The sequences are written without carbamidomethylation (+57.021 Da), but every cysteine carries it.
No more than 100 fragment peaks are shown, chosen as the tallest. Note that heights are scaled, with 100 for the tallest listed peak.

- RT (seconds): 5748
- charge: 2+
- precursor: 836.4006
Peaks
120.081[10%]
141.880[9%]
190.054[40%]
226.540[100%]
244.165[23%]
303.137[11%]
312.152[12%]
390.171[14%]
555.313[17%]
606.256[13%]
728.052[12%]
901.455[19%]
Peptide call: (ac)-M(ox)LSSFFSTSAPVDPK
Posterior probability: 0.90
Mods: acetylation on the N-terminus and oxidation on M1 | Elemental formula: C75H114N16O25S | Calculated monoisotopic mass: 1670.7862 Da | Intensity explained: 52% | Residues the ladder does not order: S4-F6, S7-A10, P11-D13, P14-K15
Ion assignments: 190.054 is b1; 244.165 is y2; 901.455 is y9; 555.313 is y5; 390.171 is b3; 606.256 is b5-H2O; 303.137 is b2; 120.081 is imm F

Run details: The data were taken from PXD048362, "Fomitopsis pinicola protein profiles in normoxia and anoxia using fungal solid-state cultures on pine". The sample under study is from Fomitopsis pinicola. Digestion: trypsin. Tandem mass spectra were obtained on Orbitrap Exploris 480.